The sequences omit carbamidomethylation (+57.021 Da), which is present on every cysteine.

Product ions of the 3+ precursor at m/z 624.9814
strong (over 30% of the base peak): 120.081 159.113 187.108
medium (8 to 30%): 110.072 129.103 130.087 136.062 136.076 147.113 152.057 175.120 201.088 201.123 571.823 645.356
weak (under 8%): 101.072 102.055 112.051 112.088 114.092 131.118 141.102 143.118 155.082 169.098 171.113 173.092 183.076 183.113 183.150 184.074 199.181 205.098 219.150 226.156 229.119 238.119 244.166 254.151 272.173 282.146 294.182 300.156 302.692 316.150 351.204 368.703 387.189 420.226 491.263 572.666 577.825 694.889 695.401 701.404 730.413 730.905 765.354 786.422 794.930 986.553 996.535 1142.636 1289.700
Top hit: SVEAVFGVERPIAS[Phospho]GFK [99%]
Chemical formula: C82H130N21O27P
Intensity explained: 72%
Bonds covered: 6 of 16
Marked peaks:
102.055  immonium E
112.088  immonium R-NH3
120.081  immonium F
129.103  y1-H2O
130.087  y1-NH3
143.118  int. AV-CO
147.113  y1
159.113  a2
169.098  b2-H2O
171.113  int. AV
173.092  int. EA-CO
183.076  int. EA-H2O
187.108  b2
201.088  int. EA
201.123  int. VE-CO
205.098  int. FG
229.119  int. VE
282.146  int. VEA-H2O
294.182  y2
300.156  int. VEA
316.150  b3
351.204  y3
387.189  b4
420.226  y4-H3PO4
491.263  y5-H3PO4
571.823  y11-H3PO4^2+
645.356  y12-H3PO4^2+
694.889  y13-H3PO4^2+
695.401  y13-H3PO4^2+ isotope
701.404  y7-H3PO4
730.413  y14-H3PO4^2+
730.905  y14-H3PO4^2+ isotope
794.930  y15-H3PO4^2+
986.553  y9-H3PO4
1142.636  y11-H3PO4
1289.700  y12-H3PO4

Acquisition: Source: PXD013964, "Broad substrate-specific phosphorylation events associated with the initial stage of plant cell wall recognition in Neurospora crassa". The sample was prepared from Neurospora crassa. Conditions of this sample: strain: FGSC 2489; genotype: wild type; medium: Vogel's salts, pre-grown on 2% sucrose; treatment: D-xylose; dose: 2 mM; time: 2 minute; extract: IMAC phosphopeptide enrichment. The peptides were measured on Q Exactive.